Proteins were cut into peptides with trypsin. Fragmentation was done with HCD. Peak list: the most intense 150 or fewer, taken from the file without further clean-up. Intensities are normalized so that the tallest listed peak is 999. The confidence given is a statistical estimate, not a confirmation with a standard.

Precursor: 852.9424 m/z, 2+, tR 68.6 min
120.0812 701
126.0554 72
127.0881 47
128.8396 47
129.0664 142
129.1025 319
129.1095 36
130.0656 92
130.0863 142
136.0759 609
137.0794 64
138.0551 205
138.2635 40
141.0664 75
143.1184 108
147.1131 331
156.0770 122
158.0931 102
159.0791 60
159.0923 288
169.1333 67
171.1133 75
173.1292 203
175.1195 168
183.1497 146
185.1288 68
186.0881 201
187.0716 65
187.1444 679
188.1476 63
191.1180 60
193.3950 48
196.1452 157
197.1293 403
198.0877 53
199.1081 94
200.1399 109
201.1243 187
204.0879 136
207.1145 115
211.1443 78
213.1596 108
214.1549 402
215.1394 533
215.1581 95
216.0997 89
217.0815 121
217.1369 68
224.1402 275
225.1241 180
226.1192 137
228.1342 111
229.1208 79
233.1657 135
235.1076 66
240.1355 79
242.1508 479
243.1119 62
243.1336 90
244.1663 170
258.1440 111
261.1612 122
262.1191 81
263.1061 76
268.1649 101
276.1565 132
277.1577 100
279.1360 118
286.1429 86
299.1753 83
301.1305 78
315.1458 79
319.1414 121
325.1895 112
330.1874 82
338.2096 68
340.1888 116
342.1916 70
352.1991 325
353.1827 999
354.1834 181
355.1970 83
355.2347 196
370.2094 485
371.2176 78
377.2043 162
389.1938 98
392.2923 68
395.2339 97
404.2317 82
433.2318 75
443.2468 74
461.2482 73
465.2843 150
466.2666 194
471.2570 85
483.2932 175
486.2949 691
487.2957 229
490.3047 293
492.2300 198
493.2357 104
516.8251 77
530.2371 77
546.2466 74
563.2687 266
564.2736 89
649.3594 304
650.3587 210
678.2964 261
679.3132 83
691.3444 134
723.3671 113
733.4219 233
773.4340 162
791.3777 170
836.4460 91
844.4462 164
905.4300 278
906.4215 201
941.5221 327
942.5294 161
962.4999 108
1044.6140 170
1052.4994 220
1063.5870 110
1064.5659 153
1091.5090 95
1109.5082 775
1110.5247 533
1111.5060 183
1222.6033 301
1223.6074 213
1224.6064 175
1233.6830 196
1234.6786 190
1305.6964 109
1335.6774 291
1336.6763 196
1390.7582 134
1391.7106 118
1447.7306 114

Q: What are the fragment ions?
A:
- 147.1131: y1
- 276.1565: y2
- 377.2043: y3
- 492.2300: y4
- 563.2687: y5
- 678.2964: y6
- 791.3777: y7
- 905.4300: y8
- 1052.4994: y9
- 1109.5082: y10
- 1222.6033: y11
- 1335.6774: y12
- 242.1508: b2
- 370.2094: b3
- 483.2932: b4
- 129.1025: y1-H2O
- 130.0863: y1-NH3
- 258.1440: y2-H2O
- 546.2466: y5-NH3
- 1091.5090: y10-H2O
- 723.3671: y13-H2O²⁺
- 224.1402: b2-H2O
- 225.1241: b2-NH3
- 352.1991: b3-H2O
- 353.1827: b3-NH3
- 465.2843: b4-H2O
- 466.2666: b4-NH3
- 214.1549: a2
- 143.1184: int LG-CO
- 171.1133: int LG
- 187.0716: int DA
- 200.1399: int NI-CO
- 201.1243: int ID-CO
- 217.0815: int DT
- 228.1342: int NI
- 229.1208: int ID
- 262.1191: int FN
- 319.1414: int GFN
- 355.2347: int LQL
- 120.0812: imm. F
- 215.1581: a2 isotope
- 354.1834: b3-NH3 isotope
- 493.2357: y4 isotope
- 564.2736: y5 isotope
- 1223.6074: y11 isotope
- 1224.6064: y11 2nd isotope
- 1336.6763: y12 isotope

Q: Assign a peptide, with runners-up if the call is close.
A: QLQLLGFNIDADTEK (0.99)